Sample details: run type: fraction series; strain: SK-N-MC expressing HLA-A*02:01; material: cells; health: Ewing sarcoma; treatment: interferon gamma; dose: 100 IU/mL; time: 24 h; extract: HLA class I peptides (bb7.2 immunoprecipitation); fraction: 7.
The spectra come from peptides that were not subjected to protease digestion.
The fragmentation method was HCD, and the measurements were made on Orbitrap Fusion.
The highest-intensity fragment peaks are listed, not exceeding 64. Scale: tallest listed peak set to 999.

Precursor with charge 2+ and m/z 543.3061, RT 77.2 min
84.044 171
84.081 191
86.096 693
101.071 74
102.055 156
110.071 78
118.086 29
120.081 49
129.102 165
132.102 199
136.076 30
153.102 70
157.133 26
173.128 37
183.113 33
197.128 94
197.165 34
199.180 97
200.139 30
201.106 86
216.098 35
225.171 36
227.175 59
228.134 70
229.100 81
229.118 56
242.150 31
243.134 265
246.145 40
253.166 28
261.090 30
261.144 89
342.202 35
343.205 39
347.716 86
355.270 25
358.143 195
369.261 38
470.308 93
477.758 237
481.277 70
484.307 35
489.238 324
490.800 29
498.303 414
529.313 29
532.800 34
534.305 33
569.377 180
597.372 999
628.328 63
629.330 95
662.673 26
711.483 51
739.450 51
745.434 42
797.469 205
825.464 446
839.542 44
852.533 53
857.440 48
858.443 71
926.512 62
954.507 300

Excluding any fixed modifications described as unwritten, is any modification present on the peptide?
Modifications to report: none.

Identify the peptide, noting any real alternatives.
RLVEVPMEL
ID confidence: 0.99

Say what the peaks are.
b5 597.37, immonium L/I 86.10, b7 825.46, b4 498.30, y4 489.24, b8 954.51, y2-H2O 243.13, b8^2 477.76, a7 797.47, y1 132.10, internal-PME 358.14, a5 569.38, immonium E-H2O 84.04, immonium E 102.06, internal-VP 197.13, a4 470.31, y2 261.14, b6^2 347.72, internal-PM-CO 201.11, internal-PM 229.10, b4-NH3 481.28, a8 926.51, internal-VE 229.12, b3 369.26, internal-LVE 342.20, p-H2O^2 534.31, internal-ME 261.09, b2-NH3 253.17

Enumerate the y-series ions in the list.
y1, y2 and y4.